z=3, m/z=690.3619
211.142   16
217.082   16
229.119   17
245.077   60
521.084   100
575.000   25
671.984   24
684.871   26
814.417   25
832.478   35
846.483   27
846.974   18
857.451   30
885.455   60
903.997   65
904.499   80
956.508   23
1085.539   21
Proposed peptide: RIPFAGDGAVEVRPIIDED (0.90)
PTMs: none
Explained intensity: 63%
Backbone bonds with an ion: 7 of 18
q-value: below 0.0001
Protein match: YCII-related domain protein (CCNA_00394, A0A0H3C3I1)
Protein positions: 98-116
Observed mass: 2068.064 Da
Peak identities: int(IP) at 211.142, int(VE) at 229.119, y2-H2O at 245.077, b13²⁺ at 684.871, b8 at 814.417, b16²⁺ at 846.483, b9 at 885.455, b17²⁺ at 903.997, b17²⁺ M+1 at 904.499, y8 at 956.508, y9 at 1085.539

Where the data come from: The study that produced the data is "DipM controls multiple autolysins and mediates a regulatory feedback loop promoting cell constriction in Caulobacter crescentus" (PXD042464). The sample derives from Caulobacter vibrioides. Sample conditions: strain: NA1000 derivative; material: cells; extract: anti-FLAG co-immunoprecipitation after formaldehyde crosslinking. Digestion protease: trypsin. The peptide ions were fragmented by HCD; the mass spectrometer was Q Exactive Plus.